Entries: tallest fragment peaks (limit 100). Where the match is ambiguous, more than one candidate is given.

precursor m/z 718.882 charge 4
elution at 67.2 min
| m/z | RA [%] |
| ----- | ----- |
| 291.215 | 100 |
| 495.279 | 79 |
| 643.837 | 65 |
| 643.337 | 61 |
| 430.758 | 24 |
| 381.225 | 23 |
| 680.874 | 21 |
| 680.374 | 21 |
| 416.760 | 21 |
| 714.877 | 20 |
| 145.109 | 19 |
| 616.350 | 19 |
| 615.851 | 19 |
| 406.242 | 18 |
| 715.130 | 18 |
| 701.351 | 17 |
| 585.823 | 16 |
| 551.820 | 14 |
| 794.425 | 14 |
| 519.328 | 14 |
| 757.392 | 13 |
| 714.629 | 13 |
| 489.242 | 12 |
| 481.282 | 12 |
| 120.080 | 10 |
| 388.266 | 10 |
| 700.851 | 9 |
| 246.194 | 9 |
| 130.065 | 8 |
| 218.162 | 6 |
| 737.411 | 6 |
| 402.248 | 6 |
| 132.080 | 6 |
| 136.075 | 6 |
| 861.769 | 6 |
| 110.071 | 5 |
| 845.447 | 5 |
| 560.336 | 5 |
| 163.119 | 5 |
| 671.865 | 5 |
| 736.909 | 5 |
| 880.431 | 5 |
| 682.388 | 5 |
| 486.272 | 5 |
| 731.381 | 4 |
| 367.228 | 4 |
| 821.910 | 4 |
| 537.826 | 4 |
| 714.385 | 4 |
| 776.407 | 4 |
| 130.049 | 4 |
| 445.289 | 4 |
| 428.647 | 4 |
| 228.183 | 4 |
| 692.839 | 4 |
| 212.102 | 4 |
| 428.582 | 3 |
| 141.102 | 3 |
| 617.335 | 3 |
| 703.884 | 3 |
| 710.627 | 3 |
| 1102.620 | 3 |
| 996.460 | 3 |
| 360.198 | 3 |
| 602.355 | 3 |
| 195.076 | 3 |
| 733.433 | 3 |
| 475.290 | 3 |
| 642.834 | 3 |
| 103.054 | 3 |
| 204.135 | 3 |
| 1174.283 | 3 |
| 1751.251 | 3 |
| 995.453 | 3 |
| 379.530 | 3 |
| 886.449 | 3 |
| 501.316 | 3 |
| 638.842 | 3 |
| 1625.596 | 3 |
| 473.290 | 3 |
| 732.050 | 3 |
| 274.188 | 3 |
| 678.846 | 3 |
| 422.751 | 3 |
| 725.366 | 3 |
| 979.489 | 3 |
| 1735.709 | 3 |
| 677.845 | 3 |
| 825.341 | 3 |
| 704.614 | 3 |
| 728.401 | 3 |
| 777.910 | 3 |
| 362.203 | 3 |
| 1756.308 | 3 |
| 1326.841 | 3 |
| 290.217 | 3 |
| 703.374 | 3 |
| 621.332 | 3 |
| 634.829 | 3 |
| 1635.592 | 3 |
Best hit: [+144.1021]-TNEK[+144.1021]VELQELN[+0.9840]DRFANYIDK[+144.1021], 0.99
Modifications: an iTRAQ 4-plex tag on the N-terminus, an iTRAQ 4-plex tag on K4, deamidation on N11 and an iTRAQ 4-plex tag on K20
Theoretical neutral mass: 2871.4980 Da
Bond coverage: 15 of 19
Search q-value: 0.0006
Order not fixed by the main ion series: T1-N2, R13-N16
Peak annotations: 291.215 (y1), 406.242 (y2), 519.328 (y3), 682.388 (y4), 585.823 (y8^2), 643.337 (y9^2), 700.851 (y10^2), 757.392 (y11^2), 821.910 (y12^2), 360.198 (b2), 489.242 (b3), 381.225 (b4^2), 430.758 (b5^2), 495.279 (b6^2), 551.820 (b7^2), 615.851 (b8^2), 680.374 (b9^2), 736.909 (b10^2), 794.425 (b11^2), 274.188 (y1-NH3), 501.316 (y3-H2O), 634.829 (y9-NH3^2), 486.272 (b6-H2O^2), 671.865 (b9-NH3^2), 728.401 (b10-NH3^2), 218.162 (a1), 714.385 (prec-H2O^4), 714.629 (prec-NH3^4), 402.248 (EK[+144.1021] internal), 120.080 (imm. F), 136.075 (imm. Y), 145.109 (whole tag), 616.350 (b8^2 M+1), 643.837 (y9^2 M+1), 680.874 (b9^2 M+1), 714.877 (prec-NH3^4 M+1), 715.130 (prec-NH3^4 M+2), 737.411 (b10^2 M+1)

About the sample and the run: Sample from Homo sapiens. Sample conditions: material: brain vessel tissue; groups in itraq mix: control and three intracranial aneurysm subgroups (pooled). The enzyme used for digestion was trypsin. Fragmentation: HCD; instrument: LTQ Orbitrap.